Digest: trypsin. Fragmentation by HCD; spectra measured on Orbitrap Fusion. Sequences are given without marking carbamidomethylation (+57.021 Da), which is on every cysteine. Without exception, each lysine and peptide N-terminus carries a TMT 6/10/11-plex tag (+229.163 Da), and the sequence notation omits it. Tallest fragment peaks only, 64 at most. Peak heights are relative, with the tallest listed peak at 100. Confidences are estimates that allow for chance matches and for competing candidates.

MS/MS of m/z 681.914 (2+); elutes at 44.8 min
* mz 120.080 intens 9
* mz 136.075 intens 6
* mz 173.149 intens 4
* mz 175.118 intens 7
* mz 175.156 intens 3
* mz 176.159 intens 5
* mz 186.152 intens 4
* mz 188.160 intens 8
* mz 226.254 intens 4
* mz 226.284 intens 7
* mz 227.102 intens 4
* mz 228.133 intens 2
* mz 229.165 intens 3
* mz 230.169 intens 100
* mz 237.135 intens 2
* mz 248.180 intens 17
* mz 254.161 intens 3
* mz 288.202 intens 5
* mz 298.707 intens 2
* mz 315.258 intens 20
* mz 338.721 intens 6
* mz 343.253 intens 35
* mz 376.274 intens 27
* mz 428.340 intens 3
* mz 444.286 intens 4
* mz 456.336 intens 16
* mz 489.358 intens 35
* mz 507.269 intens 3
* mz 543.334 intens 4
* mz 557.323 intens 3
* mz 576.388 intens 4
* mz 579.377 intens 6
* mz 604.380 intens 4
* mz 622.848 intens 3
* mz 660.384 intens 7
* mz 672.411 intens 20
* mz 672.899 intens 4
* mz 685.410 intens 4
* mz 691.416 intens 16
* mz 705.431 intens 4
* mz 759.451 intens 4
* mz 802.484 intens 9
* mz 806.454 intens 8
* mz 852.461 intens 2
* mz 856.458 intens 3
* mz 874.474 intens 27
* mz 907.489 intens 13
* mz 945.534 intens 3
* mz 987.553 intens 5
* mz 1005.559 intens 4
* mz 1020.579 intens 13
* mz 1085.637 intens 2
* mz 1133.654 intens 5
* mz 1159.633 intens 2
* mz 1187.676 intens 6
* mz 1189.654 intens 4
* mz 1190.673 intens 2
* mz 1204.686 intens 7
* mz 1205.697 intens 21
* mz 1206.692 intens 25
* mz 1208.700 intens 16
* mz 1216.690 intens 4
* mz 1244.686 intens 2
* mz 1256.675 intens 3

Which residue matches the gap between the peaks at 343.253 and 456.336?
The match is leucine or isoleucine (L/I): gap 113.083, residue mass 113.084.

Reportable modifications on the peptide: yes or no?
None.

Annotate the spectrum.
m/z 376.274: y1 +K
m/z 489.358: y2 +L
m/z 604.380: y3 +D
m/z 691.416: y4 +S
m/z 907.489: y6 +TD
m/z 1020.579: y7 +L
m/z 343.253: b1 +L
m/z 456.336: b2 +L
m/z 672.411: b4 +TD
m/z 874.474: b6 +SD
m/z 987.553: b7 +L
m/z 856.458: b6-H2O
m/z 315.258: a1
m/z 428.340: a2
m/z 230.169: tag ion

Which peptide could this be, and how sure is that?
LLTDSDLK (confidence 0.99)

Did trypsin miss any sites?
Zero.